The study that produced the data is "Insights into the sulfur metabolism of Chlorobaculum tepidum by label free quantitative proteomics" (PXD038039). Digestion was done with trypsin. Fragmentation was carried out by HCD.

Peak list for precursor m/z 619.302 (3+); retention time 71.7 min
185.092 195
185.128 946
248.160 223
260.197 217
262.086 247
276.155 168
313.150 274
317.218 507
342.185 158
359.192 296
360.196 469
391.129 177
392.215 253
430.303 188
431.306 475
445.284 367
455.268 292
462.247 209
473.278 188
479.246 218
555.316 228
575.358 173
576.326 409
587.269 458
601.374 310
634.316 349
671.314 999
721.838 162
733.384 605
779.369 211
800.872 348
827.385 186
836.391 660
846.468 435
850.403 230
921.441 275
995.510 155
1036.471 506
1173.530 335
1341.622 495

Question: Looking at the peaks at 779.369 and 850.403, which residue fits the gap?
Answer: Spacing 71.034 -> alanine (A), residue mass 71.037.

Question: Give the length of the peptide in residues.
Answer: A total of 19 residues.

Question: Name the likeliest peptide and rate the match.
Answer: ALAGTTPAHDAANWSGSTK
Reliability: 0.99

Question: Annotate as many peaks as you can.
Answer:
185.128: b2
248.160: y2
392.215: y4
479.246: y5
587.269: y11^2
671.314: y13^2
721.838: y14^2
779.369: y7
800.872: y16^2
827.385: y17-H2O^2
836.391: y17^2
850.403: y8
921.441: y9
1036.471: y10
1173.530: y11
1341.622: y13

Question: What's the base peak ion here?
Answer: m/z 671.314 is due to y13^2, that is, the last 13 residues (PAHDAANWSGSTK), charge 2+.